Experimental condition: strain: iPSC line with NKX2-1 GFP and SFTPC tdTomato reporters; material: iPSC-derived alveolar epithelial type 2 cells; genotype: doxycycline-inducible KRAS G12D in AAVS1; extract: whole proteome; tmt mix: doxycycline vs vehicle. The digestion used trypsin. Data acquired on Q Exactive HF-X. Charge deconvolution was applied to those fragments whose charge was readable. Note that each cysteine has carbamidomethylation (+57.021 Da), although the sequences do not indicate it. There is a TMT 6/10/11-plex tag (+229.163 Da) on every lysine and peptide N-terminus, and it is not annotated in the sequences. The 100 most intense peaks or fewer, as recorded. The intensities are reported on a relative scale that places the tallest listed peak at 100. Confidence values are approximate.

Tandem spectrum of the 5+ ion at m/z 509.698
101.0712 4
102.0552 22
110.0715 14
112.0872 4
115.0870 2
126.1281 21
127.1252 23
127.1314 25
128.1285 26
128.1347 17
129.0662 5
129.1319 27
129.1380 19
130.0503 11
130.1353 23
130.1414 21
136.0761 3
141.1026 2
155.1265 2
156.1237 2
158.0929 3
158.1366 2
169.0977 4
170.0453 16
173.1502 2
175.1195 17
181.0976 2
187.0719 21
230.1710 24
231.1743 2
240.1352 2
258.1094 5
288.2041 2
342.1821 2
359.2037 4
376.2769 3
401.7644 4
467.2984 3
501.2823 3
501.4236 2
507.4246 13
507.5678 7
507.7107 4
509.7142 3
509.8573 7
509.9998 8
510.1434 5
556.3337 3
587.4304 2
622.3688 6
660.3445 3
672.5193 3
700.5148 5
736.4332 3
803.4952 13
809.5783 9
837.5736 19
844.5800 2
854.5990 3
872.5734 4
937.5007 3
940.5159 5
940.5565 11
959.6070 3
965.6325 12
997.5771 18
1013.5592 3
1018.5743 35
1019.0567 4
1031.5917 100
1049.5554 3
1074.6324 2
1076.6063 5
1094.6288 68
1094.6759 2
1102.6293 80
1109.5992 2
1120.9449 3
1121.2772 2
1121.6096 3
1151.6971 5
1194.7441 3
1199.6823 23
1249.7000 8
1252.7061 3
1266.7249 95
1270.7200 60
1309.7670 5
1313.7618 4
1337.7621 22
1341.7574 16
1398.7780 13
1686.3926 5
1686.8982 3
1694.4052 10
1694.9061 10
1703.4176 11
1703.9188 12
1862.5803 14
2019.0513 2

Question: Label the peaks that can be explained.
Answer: 101.0712 [imm(Q)]; 102.0552 [imm(E)]; 110.0715 [imm(H)]; 112.0872 [imm(R-17)]; 126.1281 [tag reporter]; 127.1252 [tag reporter]; 127.1314 [tag reporter]; 128.1285 [tag reporter]; 128.1347 [tag reporter]; 129.1319 [tag reporter]; 129.1380 [tag reporter]; 130.1353 [tag reporter]; 130.1414 [tag reporter]; 158.0929 [y1-17]; 175.1195 [y1]; 230.1710 [tag ion]; 231.1743 [tag ion iso1]; 342.1821 [y3-17]; 359.2037 [y3]; 587.4304 [b1]; 672.5193 [a2]; 700.5148 [b2]; 736.4332 [internal PGHSK]; 803.4952 [y5]; 809.5783 [a3]; 837.5736 [b3]; 940.5565 [y6]; 965.6325 [b4]; 997.5771 [y7]; 1094.6288 [y8]; 1094.6759 [b5]; 1151.6971 [b6]; 1249.7000 [b7-17]; 1266.7249 [b7]; 1309.7670 [a8]; 1337.7621 [b8]

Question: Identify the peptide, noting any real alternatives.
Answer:
1. KIHQEGDALPGHSKPSR | confident, 99%

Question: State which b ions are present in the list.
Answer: b1, b2, b3, b4, b5, b6, b7 and b8.